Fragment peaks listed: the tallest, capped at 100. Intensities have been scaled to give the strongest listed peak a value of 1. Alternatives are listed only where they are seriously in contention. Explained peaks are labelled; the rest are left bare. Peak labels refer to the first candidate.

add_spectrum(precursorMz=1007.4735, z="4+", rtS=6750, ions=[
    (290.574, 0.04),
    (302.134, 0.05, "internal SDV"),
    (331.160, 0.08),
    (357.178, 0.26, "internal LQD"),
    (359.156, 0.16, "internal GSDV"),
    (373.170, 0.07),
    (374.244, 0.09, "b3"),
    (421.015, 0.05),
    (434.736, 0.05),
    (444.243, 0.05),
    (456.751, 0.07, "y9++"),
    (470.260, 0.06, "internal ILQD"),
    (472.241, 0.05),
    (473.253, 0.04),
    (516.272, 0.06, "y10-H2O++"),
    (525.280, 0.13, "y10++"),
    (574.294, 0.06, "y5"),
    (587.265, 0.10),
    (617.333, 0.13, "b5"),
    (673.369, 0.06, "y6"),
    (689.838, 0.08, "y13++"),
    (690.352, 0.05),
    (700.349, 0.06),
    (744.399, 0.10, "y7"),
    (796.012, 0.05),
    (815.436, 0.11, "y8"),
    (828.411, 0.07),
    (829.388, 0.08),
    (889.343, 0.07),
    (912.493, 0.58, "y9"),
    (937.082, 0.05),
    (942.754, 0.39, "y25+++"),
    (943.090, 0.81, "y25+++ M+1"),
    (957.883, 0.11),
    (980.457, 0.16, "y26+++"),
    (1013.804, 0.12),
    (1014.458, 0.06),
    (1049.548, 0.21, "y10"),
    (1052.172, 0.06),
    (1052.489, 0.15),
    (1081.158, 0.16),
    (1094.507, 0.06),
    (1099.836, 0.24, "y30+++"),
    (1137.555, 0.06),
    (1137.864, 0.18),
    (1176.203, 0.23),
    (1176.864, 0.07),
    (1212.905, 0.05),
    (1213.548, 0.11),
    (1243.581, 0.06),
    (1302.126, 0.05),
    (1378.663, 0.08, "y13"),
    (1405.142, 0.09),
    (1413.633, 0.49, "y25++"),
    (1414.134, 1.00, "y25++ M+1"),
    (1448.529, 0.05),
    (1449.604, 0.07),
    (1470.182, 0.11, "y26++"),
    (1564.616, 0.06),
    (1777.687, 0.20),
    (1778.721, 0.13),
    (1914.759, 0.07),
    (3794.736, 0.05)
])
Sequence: FILQDLGSDVIPEDDEERGELYDDVDHPAAVSSPQR [90%]
Molecular formula: C173H264N46O65
Calculated monoisotopic mass: 4025.8767 Da
Share of listed intensity explained: 63%
Species: Mus musculus
Residues whose order the peaks leave open: F1-L3, Q4-D5, G7-V10, P12-D23, D24-D26, S32-R36

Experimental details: Sample from Mus musculus. Protein digestion was performed with trypsin. Instrument: Orbitrap Exploris 480; fragmentation: HCD.